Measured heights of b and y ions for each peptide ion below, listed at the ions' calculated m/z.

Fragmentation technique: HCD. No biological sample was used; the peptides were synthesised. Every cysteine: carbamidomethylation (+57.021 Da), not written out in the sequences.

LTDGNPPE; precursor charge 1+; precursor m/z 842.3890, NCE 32
mz:245.113 int:20.0 (y(2))
mz:342.166 int:100.0 (y(3))
mz:456.209 int:4.0 (y(4))
mz:501.230 int:3.0 (b(5))
mz:598.283 int:2.0 (b(6))

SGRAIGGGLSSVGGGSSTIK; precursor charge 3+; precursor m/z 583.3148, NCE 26
mz:147.113 int:2.0 (y(1))
mz:260.197 int:2.0 (y(2))
mz:328.677 int:2.0 (b(8)(2+))
mz:361.245 int:1.0 (y(3))
mz:372.199 int:2.0 (b(4))
mz:385.219 int:9.0 (b(9)(2+))
mz:403.224 int:5.0 (y(9)(2+))
mz:428.735 int:9.0 (b(10)(2+))
mz:448.277 int:1.0 (y(4))
mz:472.251 int:5.0 (b(11)(2+))
mz:485.283 int:3.0 (b(5))
mz:535.309 int:2.0 (y(5))
mz:550.296 int:2.0 (b(13)(2+))
mz:578.807 int:1.0 (b(14)(2+))
mz:592.330 int:5.0 (y(6))
mz:599.326 int:1.0 (b(7))
mz:649.352 int:20.0 (y(7))
mz:656.347 int:17.0 (b(8))
mz:706.373 int:100.0 (y(8))
mz:769.432 int:16.0 (b(9))
mz:805.441 int:12.0 (y(9))
mz:856.464 int:7.0 (b(10))
mz:892.473 int:8.0 (y(10))
mz:943.496 int:14.0 (b(11))
mz:979.505 int:5.0 (y(11))

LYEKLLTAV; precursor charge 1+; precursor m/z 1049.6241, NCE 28
mz:277.155 int:18.0 (b(2))
mz:406.197 int:25.0 (b(3))
mz:534.292 int:34.0 (b(4))
mz:644.434 int:16.0 (y(6))
mz:647.376 int:100.0 (b(5))
mz:760.460 int:100.0 (b(6))
mz:773.477 int:10.0 (y(7))
mz:861.508 int:68.0 (b(7))
mz:932.545 int:79.0 (b(8))